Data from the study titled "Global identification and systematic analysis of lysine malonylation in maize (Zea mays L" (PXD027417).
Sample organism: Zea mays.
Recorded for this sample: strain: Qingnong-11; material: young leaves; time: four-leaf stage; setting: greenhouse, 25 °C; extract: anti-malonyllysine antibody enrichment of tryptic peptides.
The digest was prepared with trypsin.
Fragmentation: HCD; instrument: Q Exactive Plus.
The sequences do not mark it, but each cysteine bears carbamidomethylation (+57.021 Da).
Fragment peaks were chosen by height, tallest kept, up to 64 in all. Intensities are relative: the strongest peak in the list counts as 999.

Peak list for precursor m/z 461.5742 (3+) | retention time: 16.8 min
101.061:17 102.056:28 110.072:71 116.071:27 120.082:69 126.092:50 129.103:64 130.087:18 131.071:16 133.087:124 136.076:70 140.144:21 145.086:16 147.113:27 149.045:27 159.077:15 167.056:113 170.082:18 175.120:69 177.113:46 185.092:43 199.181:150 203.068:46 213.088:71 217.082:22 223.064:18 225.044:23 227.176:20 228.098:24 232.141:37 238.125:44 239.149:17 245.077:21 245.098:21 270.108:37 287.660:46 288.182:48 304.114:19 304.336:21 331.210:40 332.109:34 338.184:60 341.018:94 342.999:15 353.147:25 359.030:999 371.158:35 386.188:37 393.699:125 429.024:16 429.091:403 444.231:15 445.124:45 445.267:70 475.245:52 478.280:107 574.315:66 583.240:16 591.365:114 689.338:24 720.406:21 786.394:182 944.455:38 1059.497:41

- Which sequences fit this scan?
  - LLPDGTPDVHYR (0.99)

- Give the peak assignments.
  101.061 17 unassigned
102.056 28 unassigned
110.072 71 immonium H
116.071 27 unassigned
120.082 69 unassigned
126.092 50 unassigned
129.103 64 unassigned
130.087 18 unassigned
131.071 16 unassigned
133.087 124 unassigned
136.076 70 immonium Y
140.144 21 unassigned
145.086 16 unassigned
147.113 27 unassigned
149.045 27 unassigned
159.077 15 unassigned
167.056 113 unassigned
170.082 18 unassigned
175.120 69 y1
177.113 46 unassigned
185.092 43 unassigned
199.181 150 a2
203.068 46 unassigned
213.088 71 unassigned
217.082 22 unassigned
223.064 18 unassigned
225.044 23 unassigned
227.176 20 b2
228.098 24 unassigned
232.141 37 unassigned
238.125 44 y3++
239.149 17 unassigned
245.077 21 unassigned
245.098 21 unassigned
270.108 37 internal-PDG
287.660 46 y4++
288.182 48 unassigned
304.114 19 unassigned
304.336 21 unassigned
331.210 40 unassigned
332.109 34 unassigned
338.184 60 y2
341.018 94 unassigned
342.999 15 unassigned
353.147 25 unassigned
359.030 999 unassigned
371.158 35 internal-PDGT
386.188 37 y10+++
393.699 125 y6++
429.024 16 unassigned
429.091 403 unassigned
444.231 15 y7++
445.124 45 unassigned
445.267 70 unassigned
475.245 52 y3
478.280 107 unassigned
574.315 66 y4
583.240 16 internal-PDGTPD
591.365 114 unassigned
689.338 24 y5
720.406 21 unassigned
786.394 182 y6
944.455 38 y8
1059.497 41 y9